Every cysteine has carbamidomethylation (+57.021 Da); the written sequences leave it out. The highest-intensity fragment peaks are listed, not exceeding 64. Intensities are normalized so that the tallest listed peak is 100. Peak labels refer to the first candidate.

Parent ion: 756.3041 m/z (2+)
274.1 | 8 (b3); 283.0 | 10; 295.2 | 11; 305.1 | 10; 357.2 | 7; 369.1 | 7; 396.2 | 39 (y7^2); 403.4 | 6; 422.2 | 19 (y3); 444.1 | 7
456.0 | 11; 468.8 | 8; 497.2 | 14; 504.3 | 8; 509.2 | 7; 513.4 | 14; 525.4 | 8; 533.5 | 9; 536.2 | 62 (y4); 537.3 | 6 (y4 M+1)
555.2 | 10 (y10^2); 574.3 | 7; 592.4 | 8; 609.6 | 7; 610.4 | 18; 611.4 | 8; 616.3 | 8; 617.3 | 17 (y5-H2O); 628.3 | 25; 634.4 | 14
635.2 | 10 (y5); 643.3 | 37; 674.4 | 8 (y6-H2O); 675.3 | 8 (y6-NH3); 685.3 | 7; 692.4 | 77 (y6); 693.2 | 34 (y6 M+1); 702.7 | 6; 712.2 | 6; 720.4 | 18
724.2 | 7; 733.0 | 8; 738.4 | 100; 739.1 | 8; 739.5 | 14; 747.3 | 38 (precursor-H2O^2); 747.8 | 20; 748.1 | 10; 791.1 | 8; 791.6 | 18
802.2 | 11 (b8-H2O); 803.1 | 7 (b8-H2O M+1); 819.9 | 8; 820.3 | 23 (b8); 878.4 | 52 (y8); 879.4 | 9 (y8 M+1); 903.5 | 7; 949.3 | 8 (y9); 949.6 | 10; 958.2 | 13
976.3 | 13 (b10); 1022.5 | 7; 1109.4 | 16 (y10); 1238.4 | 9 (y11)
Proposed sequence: TGDECASVGVNCDK
Certainty: 99%
Lower-ranked matches: none
PTMs: only the fixed ones
Formula: C57H94N18O26S2
Precursor error: -6.1 ppm
Share of listed intensity explained: 47%
Backbone bonds with an ion: 9 of 13
From protein: Glycosyl hydrolase family 13 catalytic domain-containing protein (AB1Y20_019175, A0AB34JTC7)
Position in protein: 428-441
Protein's organism: Prymnesium parvum
Observed mass: 1510.594 Da
Stretches of unproven order: T1-D3, C12-K14

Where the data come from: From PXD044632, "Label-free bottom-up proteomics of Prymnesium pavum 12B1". The sample comes from Prymnesium parvum. The proteins had been digested by trypsin. Fragmentation: CID; instrument: Orbitrap Fusion. The fragment scans are low resolution (about ±0.5 m/z).